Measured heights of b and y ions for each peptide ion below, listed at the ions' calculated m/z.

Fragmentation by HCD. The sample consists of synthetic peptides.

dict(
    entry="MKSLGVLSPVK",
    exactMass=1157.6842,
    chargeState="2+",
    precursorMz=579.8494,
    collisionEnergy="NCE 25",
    mass_to_charge=[1027.651, 1012.586, 913.518, 899.556, 816.465, 812.524, 729.433, 699.440, 642.419, 616.349, 543.350, 517.280, 514.329, 460.259, 430.266, 347.175, 343.234, 260.143, 147.113],
    abundance=[5.5, 6.9, 0.9, 100.0, 4.4, 16.9, 6.8, 30.2, 4.1, 5.2, 9.1, 2.0, 20.0, 5.9, 10.7, 7.8, 9.1, 35.8, 9.4],
    ann=["y10", "b10", "b9", "y9", "b8", "y8", "b7", "y7", "y6", "b6", "y5", "b5", "y10 2+", "b4", "y4", "b3", "y3", "b2", "y1"]
)

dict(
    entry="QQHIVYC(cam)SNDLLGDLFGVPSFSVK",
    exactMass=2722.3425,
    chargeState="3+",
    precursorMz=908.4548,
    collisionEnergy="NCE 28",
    mass_to_charge=[1643.748, 1478.825, 1471.700, 1365.741, 1358.616, 1252.657, 1245.532, 1195.636, 1130.505, 1080.609, 1030.499, 1016.462, 980.965, 967.525, 952.454, 929.430, 878.920, 822.378, 820.456, 769.399, 764.864, 763.435, 736.354, 683.374, 679.812, 664.366, 623.269, 606.336, 567.314, 565.756, 508.735, 507.267, 484.266, 480.282, 465.219, 394.183, 333.213, 332.687, 257.124, 246.181, 147.113],
    abundance=[1.1, 0.8, 2.3, 8.9, 6.9, 33.8, 6.0, 8.4, 1.4, 10.2, 1.3, 1.6, 2.7, 53.0, 2.9, 5.3, 6.9, 27.3, 67.2, 9.9, 2.8, 13.4, 11.9, 1.3, 27.4, 100.0, 64.2, 15.4, 2.3, 1.5, 1.0, 5.5, 1.0, 3.5, 0.7, 2.8, 8.4, 1.0, 1.2, 2.5, 3.7],
    ann=["b14", "y14", "b12", "y13", "b11", "y12", "b10", "y11", "b9", "y10", "b18 2+", "b8", "b17 2+", "y9", "b16 2+", "b7", "b15 2+", "b14 2+", "y8", "b6", "b13 2+", "y7", "b12 2+", "y13 2+", "b11 2+", "y6", "b10 2+", "b5", "y5", "b9 2+", "b8 2+", "b4", "y9 2+", "y4", "b7 2+", "b3", "y3", "y6 2+", "b2", "y2", "y1"]
)

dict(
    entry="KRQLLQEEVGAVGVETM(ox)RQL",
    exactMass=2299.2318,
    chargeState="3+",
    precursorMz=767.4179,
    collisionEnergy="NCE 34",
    mass_to_charge=[1252.701, 1181.664, 1176.604, 1124.642, 1048.546, 1025.574, 949.477, 896.531, 892.456, 793.387, 704.899, 676.388, 664.345, 639.430, 626.854, 591.336, 562.825, 526.346, 513.291, 448.769, 416.262, 413.262, 384.248, 285.203, 260.160, 132.102],
    abundance=[19.8, 16.5, 25.3, 11.0, 27.9, 42.9, 100.0, 21.5, 19.9, 54.2, 9.2, 14.5, 40.8, 33.0, 51.6, 47.5, 24.0, 14.9, 90.5, 37.4, 16.2, 7.7, 11.0, 5.5, 4.3, 8.0],
    ann=["b11", "b10", "y11", "b9", "y9", "b8", "y8", "b7", "y7", "y6", "b13 2+", "b12 2+", "y5", "b5", "b11 2+", "b10 2+", "b9 2+", "b4", "b8 2+", "b7 2+", "y3", "b3", "b6 2+", "b2", "y2", "y1"]
)

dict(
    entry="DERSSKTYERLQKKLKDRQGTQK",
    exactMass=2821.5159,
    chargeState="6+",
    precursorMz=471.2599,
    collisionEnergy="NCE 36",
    mass_to_charge=[832.427, 811.418, 747.371, 717.400, 707.403, 703.337, 673.720, 621.674, 619.366, 601.354, 583.980, 575.242, 541.281, 537.307, 488.210, 480.765, 443.937, 433.241, 418.202, 416.717, 402.696, 401.239, 401.178, 376.219, 359.204, 358.540, 352.172, 320.846, 275.171, 245.077, 244.609, 235.117, 201.093, 147.113],
    abundance=[14.9, 16.1, 8.1, 5.8, 17.3, 41.9, 32.3, 21.2, 45.7, 44.2, 31.6, 67.0, 29.4, 94.3, 24.2, 100.0, 3.8, 11.8, 6.5, 45.9, 25.0, 18.5, 36.8, 4.2, 26.0, 11.6, 6.6, 4.2, 3.9, 15.1, 2.5, 3.9, 3.8, 53.8],
    ann=["y7", "b13 2+", "b12 2+", "y6", "y17 3+", "b6", "y16 3+", "b15 3+", "y15 3+", "y10 2+", "b14 3+", "b5", "b13 3+", "y9 2+", "b4", "y8 2+", "y11 3+", "y4", "b10 3+", "y7 2+", "b7 2+", "y10 3+", "b3", "y3", "y6 2+", "y9 3+", "b6 2+", "y8 3+", "y2", "b2", "b4 2+", "b6 3+", "b3 2+", "y1"]
)

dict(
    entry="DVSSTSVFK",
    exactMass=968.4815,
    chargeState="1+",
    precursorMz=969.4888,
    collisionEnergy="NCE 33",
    mass_to_charge=[854.462, 823.383, 755.393, 676.315, 668.361, 581.329, 577.246, 490.214, 480.282, 393.250, 389.167, 302.135, 294.181, 215.103, 147.113],
    abundance=[19.3, 5.1, 37.1, 9.9, 31.0, 33.1, 33.7, 13.0, 68.9, 42.3, 20.2, 42.6, 100.0, 45.4, 24.6],
    ann=["y8", "b8", "y7", "b7", "y6", "y5", "b6", "b5", "y4", "y3", "b4", "b3", "y2", "b2", "y1"]
)

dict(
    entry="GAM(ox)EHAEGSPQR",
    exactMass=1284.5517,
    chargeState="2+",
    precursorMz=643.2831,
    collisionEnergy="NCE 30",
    mass_to_charge=[1010.465, 886.336, 881.422, 744.363, 742.282, 673.326, 614.772, 613.240, 579.254, 544.284, 542.203, 505.736, 487.262, 441.215, 405.144, 400.230, 276.101, 175.119],
    abundance=[25.4, 8.9, 44.1, 100.0, 9.2, 65.6, 5.2, 18.1, 27.0, 46.8, 17.7, 20.0, 5.3, 58.8, 5.5, 30.1, 8.5, 21.0],
    ann=["y9", "b9", "y8", "y7", "b7", "y6", "y11 2+", "b6", "y10 2+", "y5", "b5", "y9 2+", "y4", "y8 2+", "b4", "y3", "b3", "y1"]
)

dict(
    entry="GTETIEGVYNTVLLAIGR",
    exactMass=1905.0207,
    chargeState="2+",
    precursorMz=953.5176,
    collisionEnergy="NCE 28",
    mass_to_charge=[1618.916, 1517.869, 1404.785, 1275.742, 1218.720, 1119.652, 956.589, 842.546, 809.962, 787.383, 741.498, 642.430, 529.346, 502.251, 416.262, 389.167, 345.224, 288.119, 232.140, 175.119],
    abundance=[69.5, 13.6, 95.3, 88.3, 17.5, 100.0, 37.0, 14.7, 33.0, 13.0, 9.0, 24.5, 16.9, 10.5, 40.9, 23.6, 26.7, 5.3, 35.6, 6.3],
    ann=["y15", "y14", "y13", "y12", "y11", "y10", "y9", "y8", "y15 2+", "b8", "y7", "y6", "y5", "b5", "y4", "b4", "y3", "b3", "y2", "y1"]
)

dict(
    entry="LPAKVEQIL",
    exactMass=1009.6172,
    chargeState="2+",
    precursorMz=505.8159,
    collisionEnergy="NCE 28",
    mass_to_charge=[897.540, 879.530, 800.488, 766.446, 729.451, 638.387, 509.345, 449.274, 440.269, 410.276, 383.727, 373.245, 282.181, 245.186, 211.144, 132.102],
    abundance=[31.4, 35.8, 20.7, 100.0, 4.5, 6.8, 4.8, 80.6, 20.3, 2.3, 47.3, 1.5, 2.1, 17.7, 9.9, 30.4],
    ann=["y8", "b8", "y7", "b7", "y6", "b6", "b5", "y8 2+", "b8 2+", "b4", "b7 2+", "y3", "b3", "y2", "b2", "y1"]
)

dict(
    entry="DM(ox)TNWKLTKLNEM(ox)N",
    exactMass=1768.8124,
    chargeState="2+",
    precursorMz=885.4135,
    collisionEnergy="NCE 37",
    mass_to_charge=[1106.587, 1006.466, 978.492, 905.419, 865.408, 764.361, 664.240, 523.182, 478.160, 409.139, 364.117, 280.096, 263.070, 133.061],
    abundance=[11.9, 9.0, 17.5, 10.1, 17.9, 12.0, 18.4, 10.1, 22.4, 8.5, 17.4, 55.9, 100.0, 27.6],
    ann=["y9", "b8", "y8", "b7", "y7", "y6", "b5", "y4", "b4", "y3", "b3", "y2", "b2", "y1"]
)

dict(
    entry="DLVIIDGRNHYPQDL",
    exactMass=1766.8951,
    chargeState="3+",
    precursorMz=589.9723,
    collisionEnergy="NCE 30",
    mass_to_charge=[1327.639, 1214.555, 1099.528, 818.908, 770.399, 761.394, 720.865, 664.323, 635.304, 607.781, 567.307, 550.268, 472.240, 441.271, 375.187, 328.187, 247.129, 229.118, 132.102],
    abundance=[5.6, 5.3, 5.2, 6.1, 72.6, 7.4, 81.8, 49.0, 16.6, 11.9, 8.1, 17.0, 100.0, 5.4, 5.4, 33.7, 6.9, 98.8, 18.1],
    ann=["y11", "y10", "y9", "b14 2+", "y13 2+", "b13 2+", "y12 2+", "y11 2+", "y5", "y10 2+", "b10 2+", "y9 2+", "y4", "b4", "y3", "b3", "y2", "b2", "y1"]
)

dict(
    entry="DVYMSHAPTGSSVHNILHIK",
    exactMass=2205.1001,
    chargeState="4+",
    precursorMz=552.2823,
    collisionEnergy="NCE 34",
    mass_to_charge=[874.526, 737.412, 701.894, 664.676, 653.367, 610.321, 566.641, 537.630, 510.340, 468.265, 437.767, 397.256, 260.197, 215.103, 147.113],
    abundance=[18.8, 41.0, 63.7, 53.4, 20.6, 32.3, 26.5, 23.9, 8.4, 12.6, 33.3, 14.6, 30.0, 39.9, 100.0],
    ann=["y7", "y14 2+", "y13 2+", "y18 3+", "y12 2+", "y17 3+", "y16 3+", "y15 3+", "y4", "y13 3+", "y7 2+", "y3", "y2", "b2", "y1"]
)